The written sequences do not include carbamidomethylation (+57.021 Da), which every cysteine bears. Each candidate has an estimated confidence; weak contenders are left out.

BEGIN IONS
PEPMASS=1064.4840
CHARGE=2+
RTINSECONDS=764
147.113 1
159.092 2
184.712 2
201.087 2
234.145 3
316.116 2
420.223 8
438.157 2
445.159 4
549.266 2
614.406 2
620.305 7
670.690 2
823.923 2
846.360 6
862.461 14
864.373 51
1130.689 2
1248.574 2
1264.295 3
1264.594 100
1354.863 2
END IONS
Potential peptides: unassigned
Measured neutral mass: 2126.953 Da

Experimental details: The proteins had been digested by trypsin. Peptides were fragmented with HCD.